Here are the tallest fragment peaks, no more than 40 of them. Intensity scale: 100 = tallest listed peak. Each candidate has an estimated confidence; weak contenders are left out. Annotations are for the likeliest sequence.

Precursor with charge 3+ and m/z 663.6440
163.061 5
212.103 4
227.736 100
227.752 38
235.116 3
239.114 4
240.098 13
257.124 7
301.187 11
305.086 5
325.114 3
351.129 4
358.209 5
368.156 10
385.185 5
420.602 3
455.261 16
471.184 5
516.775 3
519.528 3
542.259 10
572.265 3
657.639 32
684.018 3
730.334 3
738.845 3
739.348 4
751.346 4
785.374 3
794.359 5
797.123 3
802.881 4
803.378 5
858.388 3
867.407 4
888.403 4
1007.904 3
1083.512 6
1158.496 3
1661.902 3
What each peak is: precursor-H2O+++ 657.64, y5+ 455.26, b2-NH3+ 240.10, y3+ 301.19, b3-NH3+ 368.16, y13++ 542.26, b2+ 257.12, y13+ 1083.51, int. PGGSGD 471.18, b3+ 385.19, y17-NH3++ 794.36, y17++ 13C 803.38, y4+ 358.21, b2-H2O+ 239.11, y17++ 802.88, y16++ 13C 739.35, b7-H2O+ 888.40, b6-H2O+ 751.35, int. PGG 212.10, y9+ 785.37, y16-NH3++ 730.33, y18-NH3++ 858.39, y16++ 738.85
Best candidate: QQQQQQHPGGSGDASPGPGK (0.90)
Calculated mass: 1987.9096 Da
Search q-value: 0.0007

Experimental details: Tissue samples come in paired C and N pieces from nine donors (G2–G10), possibly cancer and adjacent normal tissue. Plasma and RB samples were processed in triplicate with additional pretreatment variants (SMSC, RPR). Enzyme used for proteolysis: trypsin. The spectra were recorded with HCD fragmentation.